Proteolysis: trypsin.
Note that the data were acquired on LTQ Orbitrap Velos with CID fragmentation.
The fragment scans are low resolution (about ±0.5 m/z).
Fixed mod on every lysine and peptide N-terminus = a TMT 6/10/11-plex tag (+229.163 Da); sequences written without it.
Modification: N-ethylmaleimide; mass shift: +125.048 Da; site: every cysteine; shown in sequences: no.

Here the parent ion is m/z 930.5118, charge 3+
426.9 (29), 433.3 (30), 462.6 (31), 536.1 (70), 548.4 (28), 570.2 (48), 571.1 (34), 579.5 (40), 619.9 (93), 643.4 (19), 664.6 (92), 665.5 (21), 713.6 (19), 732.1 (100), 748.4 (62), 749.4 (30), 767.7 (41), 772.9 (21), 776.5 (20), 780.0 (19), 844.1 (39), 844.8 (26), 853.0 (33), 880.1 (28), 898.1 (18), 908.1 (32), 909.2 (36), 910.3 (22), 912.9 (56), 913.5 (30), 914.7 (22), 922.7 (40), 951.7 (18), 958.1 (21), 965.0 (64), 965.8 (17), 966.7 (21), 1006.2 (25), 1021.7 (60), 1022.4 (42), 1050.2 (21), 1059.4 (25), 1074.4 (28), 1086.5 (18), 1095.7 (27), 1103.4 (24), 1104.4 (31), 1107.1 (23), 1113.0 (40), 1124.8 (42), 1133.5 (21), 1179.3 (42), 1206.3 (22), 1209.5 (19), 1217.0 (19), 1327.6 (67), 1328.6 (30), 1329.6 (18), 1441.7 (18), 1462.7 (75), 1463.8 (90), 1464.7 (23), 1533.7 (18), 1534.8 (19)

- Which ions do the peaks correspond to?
  y2 +GK: 433.3
y3 +D: 548.4
y5 +SI: 748.4
y11: 1462.7
y11++: 732.1
y12 +A: 1533.7
y12++: 767.7
b5++: 426.9
b6++ +A: 462.6
b7++ +F: 536.1
b8++ +S: 579.5
b10 +VA: 1327.6
b10++: 664.6
b13++ +PFD: 844.1
b14++ +Q: 908.1
b15++ +N: 965.0
b16++ +L: 1021.7
b19++ +SID: 1179.3
y4-H2O: 643.4
y8-NH3: 1086.5
y8 or y18++: 1103.4
y5 M+1: 749.4
b10 M+1: 1328.6
y12 M+1: 1534.8

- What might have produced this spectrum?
  IQIMHAFSVAPFDQNLSIDGK
Match confidence: high

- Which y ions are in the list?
  y2, y3, y5, y11 and y12.

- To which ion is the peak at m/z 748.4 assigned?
  What appears at m/z 748.4 is y5, namely the last 5 residues (SIDGK), charge 1+.

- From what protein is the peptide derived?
  Ubiquitin carboxyl-terminal hydrolase 48 (Usp48, Q3V0C5), residues 977 to 997.